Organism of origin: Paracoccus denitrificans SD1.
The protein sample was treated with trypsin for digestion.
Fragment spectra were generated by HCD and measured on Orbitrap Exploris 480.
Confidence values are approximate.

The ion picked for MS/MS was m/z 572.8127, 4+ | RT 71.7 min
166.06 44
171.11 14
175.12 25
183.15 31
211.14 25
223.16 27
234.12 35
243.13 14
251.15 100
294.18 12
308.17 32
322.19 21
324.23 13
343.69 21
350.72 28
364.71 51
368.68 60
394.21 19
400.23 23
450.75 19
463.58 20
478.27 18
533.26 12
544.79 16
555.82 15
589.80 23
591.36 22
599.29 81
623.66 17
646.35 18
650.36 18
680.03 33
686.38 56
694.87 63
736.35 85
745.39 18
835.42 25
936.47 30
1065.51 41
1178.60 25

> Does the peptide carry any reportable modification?
No reportable modification.

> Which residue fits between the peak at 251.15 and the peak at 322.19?
Subtraction gives 71.04, which matches the residue mass of alanine (A) (71.04).

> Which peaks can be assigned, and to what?
internal AV	171.11
y1	175.12
internal PL-CO	183.15
internal PL	211.14
a2	223.16
internal IE	243.13
b2	251.15
internal HAV	308.17
b3	322.19
internal PLI	324.23
b7++	364.71
y6++	368.68
b8++	400.23
b9++	450.75
y12+++	463.58
y9++	533.26
b11++	555.82
y10++	589.80
b6	591.36
y5	599.29
y11++	646.35
y19+++	680.03
y12++	694.87
y6	736.35
y13++	745.39
y7	835.42
y8	936.47
y9	1065.51
y10	1178.60

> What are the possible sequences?
1) LHAVLGHATPLIETVHGFGYR, 0.99